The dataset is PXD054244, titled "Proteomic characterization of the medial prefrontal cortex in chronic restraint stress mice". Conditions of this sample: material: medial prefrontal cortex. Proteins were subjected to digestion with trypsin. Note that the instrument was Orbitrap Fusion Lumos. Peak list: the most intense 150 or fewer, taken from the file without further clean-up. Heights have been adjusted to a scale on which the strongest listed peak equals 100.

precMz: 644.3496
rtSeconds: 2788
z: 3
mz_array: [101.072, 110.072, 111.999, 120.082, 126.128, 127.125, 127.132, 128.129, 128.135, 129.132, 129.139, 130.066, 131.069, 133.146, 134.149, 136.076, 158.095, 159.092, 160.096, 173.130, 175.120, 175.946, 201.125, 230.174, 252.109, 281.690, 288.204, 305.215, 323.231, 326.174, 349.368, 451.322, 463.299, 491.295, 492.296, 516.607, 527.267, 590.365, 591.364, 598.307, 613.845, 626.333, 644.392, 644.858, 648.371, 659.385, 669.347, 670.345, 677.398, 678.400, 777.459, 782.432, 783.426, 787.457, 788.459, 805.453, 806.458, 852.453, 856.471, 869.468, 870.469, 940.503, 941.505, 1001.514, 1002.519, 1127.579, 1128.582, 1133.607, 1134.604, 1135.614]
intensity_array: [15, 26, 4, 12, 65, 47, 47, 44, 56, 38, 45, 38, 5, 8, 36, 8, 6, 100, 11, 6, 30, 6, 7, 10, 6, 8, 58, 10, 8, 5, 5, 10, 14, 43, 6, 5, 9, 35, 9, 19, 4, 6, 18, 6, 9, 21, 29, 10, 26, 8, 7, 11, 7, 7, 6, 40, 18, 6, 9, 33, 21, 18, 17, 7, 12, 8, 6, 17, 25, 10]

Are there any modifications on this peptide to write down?
Yes. To report: a TMTpro tag on the N-terminus.

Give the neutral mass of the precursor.
Using (m/z − 1.00728) × 3, the mass is 1930.027 Da.

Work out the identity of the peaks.
175.120 y(1), 527.267 y(4), 598.307 y(5), 669.347 y(6), 782.432 y(7), 869.468 y(8), 940.503 y(9), 491.295 b(1), 590.365 b(2), 677.398 b(3), 805.453 b(4), 158.095 y(1)-NH3, 326.174 y(6)-H2O 2+, 659.385 b(3)-H2O, 787.457 b(4)-H2O, 463.299 a(1), 777.459 a(4), 173.130 internal-SL-CO, 201.125 internal-SL, 252.109 internal-NH, 101.072 immonium Q, 110.072 immonium H, 159.092 immonium W, 305.215 intact tag, 126.128 tag reporter, 127.125 tag reporter, 127.132 tag reporter, 128.129 tag reporter, 128.135 tag reporter, 129.132 tag reporter, 129.139 tag reporter, 133.146 tag reporter, 134.149 tag reporter, 160.096 immonium W isotope, 492.296 b(1) isotope, 591.364 b(2) isotope, 670.345 y(6) isotope, 678.400 b(3) isotope, 788.459 b(4)-H2O isotope, 806.458 b(4) isotope, 870.469 y(8) isotope, 941.505 y(9) isotope

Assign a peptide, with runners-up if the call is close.
(tmtpro)-WVSQWASLAANHTR - 0.99

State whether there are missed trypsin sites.
No, none.

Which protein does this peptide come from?
Centrosomal protein of 170 kDa (Cep170, Q6A065), residues 580 to 593.

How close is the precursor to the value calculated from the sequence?
The error is +7.0 ppm relative to the theoretical m/z of 644.3451.